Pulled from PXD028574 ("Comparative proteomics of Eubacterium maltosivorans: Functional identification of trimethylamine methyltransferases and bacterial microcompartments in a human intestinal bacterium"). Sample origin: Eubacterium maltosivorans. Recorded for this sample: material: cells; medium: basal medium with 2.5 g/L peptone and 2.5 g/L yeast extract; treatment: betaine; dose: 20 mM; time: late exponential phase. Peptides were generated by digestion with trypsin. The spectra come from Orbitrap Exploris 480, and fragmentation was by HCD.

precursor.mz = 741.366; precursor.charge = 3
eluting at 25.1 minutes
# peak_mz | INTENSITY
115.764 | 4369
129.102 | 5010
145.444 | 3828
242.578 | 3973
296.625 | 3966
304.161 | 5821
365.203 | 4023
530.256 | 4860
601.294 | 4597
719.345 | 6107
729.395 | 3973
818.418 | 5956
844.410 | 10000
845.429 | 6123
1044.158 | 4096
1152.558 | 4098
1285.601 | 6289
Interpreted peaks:
844.410,y7+
719.345,b7+
818.418,b8+
304.161,y2+
530.256,y4+
601.294,y5+
365.203,y6++
729.395,y6+
Candidate peptides:
  RFGTGEAVAFDNIDKAPEER, probable, 90%
PTMs: none | Calculated mass: 2221.0764 Da | Matched intensity: 52% | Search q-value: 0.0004 | Protein: Elongation factor Tu (tuf, A0A2A5TGZ6) | Residues: 39-58 | Protein's organism: Eubacterium maltosivorans | Measured neutral mass: 2221.076 Da